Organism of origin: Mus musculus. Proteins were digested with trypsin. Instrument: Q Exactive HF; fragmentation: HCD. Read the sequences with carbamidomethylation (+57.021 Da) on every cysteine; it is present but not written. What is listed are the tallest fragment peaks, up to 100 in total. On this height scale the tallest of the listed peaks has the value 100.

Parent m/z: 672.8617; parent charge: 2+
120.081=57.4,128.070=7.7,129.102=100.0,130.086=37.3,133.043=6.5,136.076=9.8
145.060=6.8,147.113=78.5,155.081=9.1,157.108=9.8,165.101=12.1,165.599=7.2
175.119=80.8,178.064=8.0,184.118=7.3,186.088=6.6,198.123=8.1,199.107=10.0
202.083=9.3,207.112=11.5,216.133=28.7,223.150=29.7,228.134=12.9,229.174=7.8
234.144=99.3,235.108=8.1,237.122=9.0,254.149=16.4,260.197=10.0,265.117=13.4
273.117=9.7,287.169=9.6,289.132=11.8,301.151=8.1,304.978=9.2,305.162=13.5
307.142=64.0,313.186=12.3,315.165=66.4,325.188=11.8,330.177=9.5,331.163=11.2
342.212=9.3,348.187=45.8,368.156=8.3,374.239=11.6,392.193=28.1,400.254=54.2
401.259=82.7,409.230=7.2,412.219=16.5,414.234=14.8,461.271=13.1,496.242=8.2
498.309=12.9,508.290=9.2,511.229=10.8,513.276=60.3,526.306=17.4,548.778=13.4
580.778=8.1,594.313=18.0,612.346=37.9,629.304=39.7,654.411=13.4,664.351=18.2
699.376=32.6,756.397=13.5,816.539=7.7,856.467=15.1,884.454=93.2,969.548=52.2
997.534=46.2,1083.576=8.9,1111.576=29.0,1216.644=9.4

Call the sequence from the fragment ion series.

The neutral mass is 1343.709 Da for the 2+ precursor at m/z 672.8617.

y ladder (C-terminus first), start = water + proton (19.018):
y1 147.113: +128.095 = K
y2 234.144: +87.031 = S
y3 348.187: +114.043 = N
y4 461.271: +113.084 = L/I
Subtract the last y ion from the whole peptide (MH+): 883.45 = a gap of unknown composition

Reading from the N-terminal end, the b series starts at a proton (1.007):
b ion 513.276: +512.269 = a gap of unknown composition
b ion 612.346: +99.070 = V
b ion 699.376: +87.030 = S
b ion 756.397: +57.021 = G
b ion 884.454: +128.057 = Q
b ion 997.534: +113.080 = L/I
b ion 1111.576: +114.042 = N
From the final b ion to the whole peptide (MH+ minus water): 215.13 = a gap that fits K + S (order open)

That gives [gap 512.269]VSGQLNSK; these steps do not settle the rest. Each L may be isoleucine.

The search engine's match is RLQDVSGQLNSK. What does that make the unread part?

RLQD accounts for the 512.269 gap (calc. 512.271).
Whole peptide: calculated 1343.716 Da, measured 1343.709.

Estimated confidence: 99%
Ions assigned: 147.113 -> y1 | 234.144 -> y2 | 348.187 -> y3 | 461.271 -> y4 | 513.276 -> b4 | 612.346 -> b5 | 699.376 -> b6 | 756.397 -> b7 | 884.454 -> b8 | 997.534 -> b9 | 1111.576 -> b10 | 129.102 -> y1-H2O | 130.086 -> y1-NH3 | 216.133 -> y2-H2O | 330.177 -> y3-H2O | 331.163 -> y3-NH3 | 315.165 -> y6-NH3++ | 969.548 -> a9 | 664.351 -> parent-NH3++ | 273.117 -> internal SGQ